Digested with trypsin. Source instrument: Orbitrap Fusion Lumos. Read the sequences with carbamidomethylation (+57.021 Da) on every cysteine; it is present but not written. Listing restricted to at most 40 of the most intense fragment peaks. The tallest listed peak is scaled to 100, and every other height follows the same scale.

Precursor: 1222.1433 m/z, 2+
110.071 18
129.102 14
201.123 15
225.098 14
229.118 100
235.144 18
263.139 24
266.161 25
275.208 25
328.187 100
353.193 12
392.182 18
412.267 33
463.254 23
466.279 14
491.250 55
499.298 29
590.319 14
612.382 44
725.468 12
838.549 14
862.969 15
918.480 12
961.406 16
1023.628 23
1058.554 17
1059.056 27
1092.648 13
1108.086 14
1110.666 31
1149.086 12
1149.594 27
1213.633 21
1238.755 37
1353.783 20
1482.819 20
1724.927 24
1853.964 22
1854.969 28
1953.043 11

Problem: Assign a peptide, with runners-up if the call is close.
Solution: VEVYVENQEDKSGQLILSHKK
Confidence: confident, 99%

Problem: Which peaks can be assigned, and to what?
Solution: 110.07 = H immonium | 129.10 = y1-H2O | 201.12 = a2 | 225.10 = internal SH | 229.12 = b2 | 235.14 = internal VY-CO | 263.14 = internal VY | 266.16 = internal HK | 275.21 = y2 | 328.19 = b3 | 353.19 = internal SHK | 392.18 = internal EVY | 412.27 = y3 | 463.25 = a4 | 466.28 = internal LSHK | 491.25 = b4 | 499.30 = y4 | 590.32 = b5 | 612.38 = y5 | 725.47 = y6 | 838.55 = y7 | 862.97 = y15++ | 918.48 = y16-H2O++ | 1023.63 = y9 | 1058.55 = y18++ | 1059.06 = y18++ isotope | 1092.65 = y10-H2O | 1108.09 = y19++ | 1110.67 = y10 | 1149.09 = b20++ | 1149.59 = b20++ isotope | 1213.63 = prec-NH3++ | 1238.76 = y11 | 1353.78 = y12 | 1482.82 = y13 | 1724.93 = y15 | 1853.96 = y16 | 1854.97 = y16 isotope | 1953.04 = y17

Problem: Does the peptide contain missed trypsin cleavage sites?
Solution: The count is 2, after K11 and K20.

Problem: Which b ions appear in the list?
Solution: b2, b3, b4, b5 and b20.

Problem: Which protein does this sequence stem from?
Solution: Small ribosomal subunit protein bS1 (hbp, Q8VUE2), residues 89 to 109 (shared; other genes: 2).